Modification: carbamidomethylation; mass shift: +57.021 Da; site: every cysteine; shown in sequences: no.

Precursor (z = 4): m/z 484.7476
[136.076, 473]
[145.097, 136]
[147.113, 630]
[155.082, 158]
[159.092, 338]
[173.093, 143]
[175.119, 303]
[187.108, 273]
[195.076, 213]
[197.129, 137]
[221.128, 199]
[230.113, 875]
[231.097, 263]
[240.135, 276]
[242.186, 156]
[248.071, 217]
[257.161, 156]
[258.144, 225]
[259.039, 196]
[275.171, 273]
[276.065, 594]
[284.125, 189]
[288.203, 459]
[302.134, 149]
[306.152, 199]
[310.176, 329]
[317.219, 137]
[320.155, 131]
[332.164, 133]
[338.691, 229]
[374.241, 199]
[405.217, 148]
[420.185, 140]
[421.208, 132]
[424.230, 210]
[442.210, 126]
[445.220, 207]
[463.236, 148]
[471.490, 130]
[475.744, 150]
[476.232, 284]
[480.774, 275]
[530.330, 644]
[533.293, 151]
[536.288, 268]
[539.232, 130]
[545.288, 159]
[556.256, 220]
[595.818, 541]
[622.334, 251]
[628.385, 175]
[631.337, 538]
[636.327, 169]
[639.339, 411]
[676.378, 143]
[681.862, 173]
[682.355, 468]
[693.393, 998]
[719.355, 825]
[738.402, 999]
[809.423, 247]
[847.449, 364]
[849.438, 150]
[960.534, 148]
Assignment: EKMNATATELKGESEAVK, 99%
Precursor error: -0.3 ppm
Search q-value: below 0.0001
From protein: Malate dehydrogenase, cytoplasmic (NEMVEDRAFT_v1g185681, A7S4V3)
Protein positions: 310-327
Taxon: Nematostella vectensis
Neutral mass: 1934.961 Da
Order not shown by the fragments: E1-K2, M3-A5, G12-E13, S14-E15, A16-V17
Labelled peaks: 147.113 -> y1, 240.135 -> b2-H2O, 258.144 -> b2, 284.125 -> internal ATE-H2O, 302.134 -> internal ATE, 317.219 -> y3, 424.230 -> y8++, 445.220 -> internal KMNA, 480.774 -> y9++, 533.293 -> y5, 536.288 -> y10-H2O++, 545.288 -> y10++, 556.256 -> b5-H2O, 595.818 -> y11++, 622.334 -> y12-H2O++, 631.337 -> y12++, 681.862 -> y13++, 719.355 -> y7, 847.449 -> y8, 960.534 -> y9

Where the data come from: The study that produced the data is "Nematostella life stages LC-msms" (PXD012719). Sample species: Nematostella vectensis. Protease used: trypsin. For these measurements the instrument was Q Exactive and fragmentation was done by HCD.